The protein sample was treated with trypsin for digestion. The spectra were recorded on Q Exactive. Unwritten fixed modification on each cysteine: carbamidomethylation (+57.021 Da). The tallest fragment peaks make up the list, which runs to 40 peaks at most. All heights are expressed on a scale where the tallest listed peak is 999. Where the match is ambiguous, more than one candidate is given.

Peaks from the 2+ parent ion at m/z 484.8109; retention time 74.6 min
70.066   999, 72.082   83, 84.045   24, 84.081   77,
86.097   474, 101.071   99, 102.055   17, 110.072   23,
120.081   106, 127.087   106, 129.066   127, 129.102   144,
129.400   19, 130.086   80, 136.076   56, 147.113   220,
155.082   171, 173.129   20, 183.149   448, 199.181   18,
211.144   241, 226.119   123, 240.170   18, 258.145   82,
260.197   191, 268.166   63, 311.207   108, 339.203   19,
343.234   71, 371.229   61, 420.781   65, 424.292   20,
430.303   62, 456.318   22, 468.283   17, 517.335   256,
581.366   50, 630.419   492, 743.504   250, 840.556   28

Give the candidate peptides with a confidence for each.
QPLIEKLK, 99%

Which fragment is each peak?
147.113 is y1, 260.197 is y2, 517.335 is y4, 630.419 is y5, 743.504 is y6, 840.556 is y7, 420.781 is y7^2, 226.119 is b2, 339.203 is b3, 129.102 is y1-H2O, 130.086 is y1-NH3, 101.071 is a1, 311.207 is a3, 183.149 is internal-PL-CO, 211.144 is internal-PL, 258.145 is internal-EK, 371.229 is internal-IEK, 581.366 is internal-PLIEK, 70.066 is immonium P, 84.045 is immonium E-H2O, 84.081 is immonium K-NH3, 86.097 is immonium L/I, 102.055 is immonium E